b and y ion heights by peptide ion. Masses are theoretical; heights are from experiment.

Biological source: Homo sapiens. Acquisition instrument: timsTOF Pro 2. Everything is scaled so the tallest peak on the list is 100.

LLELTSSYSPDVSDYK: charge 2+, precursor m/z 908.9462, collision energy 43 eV
-----
356.218,52% "b3+"
570.350,27% "b5+"
611.304,76% "y5+"
657.382,38% "b6+"
744.414,53% "b7+"
823.383,72% "y7+"
907.477,23% "b8+"
910.415,100% "y8+"
1073.479,48% "y9+"
1247.543,25% "y11+"
1348.590,29% "y12+"
1461.674,45% "y13+"
-----

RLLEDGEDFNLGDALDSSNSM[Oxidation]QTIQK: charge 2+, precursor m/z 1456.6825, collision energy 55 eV
-----
489.303,73% "y4+"
617.362,57% "y5+"
627.346,100% "b5+"
851.429,72% "y7+"
928.437,59% "b8+"
1075.505,39% "b9+"
1139.536,80% "y10+"
1438.684,62% "y13+"
-----

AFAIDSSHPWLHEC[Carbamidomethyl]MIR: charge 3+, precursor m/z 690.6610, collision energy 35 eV
-----
219.113,19% "b2+"
290.141,25% "y4++"
290.150,25% "b3+"
403.234,21% "b4+"
419.243,14% "y3+"
572.773,38% "y8++"
579.274,16% "y4+"
605.293,11% "b6+"
621.300,39% "y9++"
681.833,16% "b12++"
689.829,21% "y10++"
708.317,9% "y5+"
733.345,17% "y11++"
776.861,37% "y12++"
826.370,19% "b14++"
829.384,16% "b8+"
834.375,67% "y13++"
845.376,31% "y6+"
890.917,15% "y14++"
891.890,19% "b15++"
926.435,100% "y15++"
926.437,42% "b9+"
958.460,16% "y7+"
999.969,12% "y16++"
1112.516,11% "b10+"
1144.539,15% "y8+"
1225.600,5% "b11+"
1241.592,9% "y9+"
-----

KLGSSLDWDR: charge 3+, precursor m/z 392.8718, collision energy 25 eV
-----
299.208,52% "b3+"
386.240,36% "b4+"
473.272,100% "b5+"
476.225,91% "y3+"
586.356,57% "b6+"
591.252,94% "y4+"
-----

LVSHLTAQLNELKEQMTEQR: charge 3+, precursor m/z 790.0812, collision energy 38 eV
-----
213.160,22% "b2+"
303.178,58% "y2+"
437.251,6% "b4+"
525.256,58% "y8++"
533.268,35% "y4+"
539.306,45% "b10++"
550.335,37% "b5+"
581.798,35% "y9++"
603.828,62% "b11++"
651.382,72% "b6+"
660.370,50% "b12++"
664.308,43% "y5+"
703.341,36% "y11++"
722.420,37% "b7+"
724.417,42% "b13++"
759.883,42% "y12++"
788.938,49% "b14++"
792.367,42% "y6+"
823.912,54% "y13++"
850.478,20% "b8+"
852.968,41% "b15++"
859.431,37% "y14++"
909.954,100% "y15++"
918.488,59% "b16++"
921.409,39% "y7+"
963.562,31% "b9+"
966.496,63% "y16++"
1033.533,24% "b18++"
1035.026,68% "y17++"
1049.504,50% "y8+"
1077.605,37% "b10+"
1078.542,78% "y18++"
1128.076,37% "y19++"
1162.589,13% "y9+"
1206.648,28% "b11+"
1319.732,23% "b12+"
-----

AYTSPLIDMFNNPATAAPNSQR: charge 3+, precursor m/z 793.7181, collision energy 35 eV
-----
235.108,21% "b2+"
301.156,34% "y5++"
336.155,19% "b3+"
336.675,34% "y6++"
390.210,12% "y3+"
422.717,19% "y8++"
423.187,36% "b4+"
504.252,18% "y4+"
506.762,26% "y10++"
520.240,13% "b5+"
563.784,47% "y11++"
601.305,100% "y5+"
633.324,23% "b6+"
672.342,64% "y6+"
694.339,24% "y13++"
743.379,75% "y7+"
746.408,22% "b7+"
759.860,17% "y14++"
817.373,21% "y15++"
844.427,47% "y8+"
861.435,23% "b8+"
873.915,19% "y16++"
915.464,15% "y9+"
978.983,16% "y18++"
992.476,12% "b9+"
1012.517,22% "y10+"
1022.499,23% "y19++"
1073.023,9% "y20++"
1126.560,11% "y11+"
1139.544,12% "b10+"
1240.603,10% "y12+"
1253.587,9% "b11+"
1367.630,15% "b12+"
1518.712,11% "y14+"
1535.720,4% "b14+"
-----

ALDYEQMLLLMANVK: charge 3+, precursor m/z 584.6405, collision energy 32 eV
-----
147.113,5% "y1+"
185.128,5% "b2+"
300.155,35% "b3+"
431.261,58% "y4+"
562.302,100% "y5+"
592.261,59% "b5+"
675.386,97% "y6+"
720.320,64% "b6+"
788.470,43% "y7+"
840.939,5% "y14++"
851.360,36% "b7+"
901.554,39% "y8+"
964.444,47% "b8+"
1032.594,22% "y9+"
-----

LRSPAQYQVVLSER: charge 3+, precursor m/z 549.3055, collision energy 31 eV
-----
327.190,37% "b6++"
357.224,39% "b3+"
391.194,6% "y3+"
408.722,37% "b7++"
454.277,28% "b4+"
472.751,41% "b8++"
504.278,11% "y4+"
522.285,29% "b9++"
525.314,33% "b5+"
561.301,14% "y9++"
603.346,90% "y5+"
653.373,69% "b6+"
702.414,100% "y6+"
736.399,21% "b13++"
816.436,21% "b7+"
830.473,73% "y7+"
944.495,27% "b8+"
993.536,33% "y8+"
1043.563,32% "b9+"
1142.632,17% "b10+"
1376.717,3% "y12+"
-----

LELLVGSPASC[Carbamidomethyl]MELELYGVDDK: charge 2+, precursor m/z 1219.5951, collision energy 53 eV
-----
356.218,80% "b3+"
377.167,53% "y3+"
469.302,75% "b4+"
476.235,44% "y4+"
533.257,49% "y5+"
568.370,53% "b5+"
625.392,44% "b6+"
696.320,70% "y6+"
712.424,100% "b7+"
809.404,65% "y7+"
809.477,5% "b8+"
880.514,27% "b9+"
938.447,23% "y8+"
967.546,28% "b10+"
1051.531,47% "y9+"
1500.744,27% "b14+"
1558.676,25% "y13+"
1629.786,27% "b15+"
-----

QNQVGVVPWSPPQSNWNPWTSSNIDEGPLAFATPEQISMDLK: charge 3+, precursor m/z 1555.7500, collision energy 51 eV
-----
375.224,60% "y3+"
470.236,80% "b4+"
527.257,29% "b5+"
593.296,63% "y5+"
626.326,91% "b6+"
725.394,100% "b7+"
822.447,35% "b8+"
859.445,48% "y16++"
923.966,59% "y17++"
981.480,70% "y18++"
1008.526,39% "b9+"
1038.022,44% "y19++"
1060.534,73% "y9+"
1095.558,72% "b10+"
1161.582,64% "y10+"
1182.075,54% "y22++"
1192.611,61% "b11+"
1232.599,47% "y23++"
1232.619,39% "y11+"
1374.165,72% "y25++"
1379.688,52% "y12+"
1417.722,34% "b13+"
1431.187,59% "y26++"
1450.725,31% "y13+"
1504.754,59% "b14+"
1563.809,6% "y14+"
1618.797,6% "b15+"
1624.764,43% "y29++"
1660.861,30% "y15+"
-----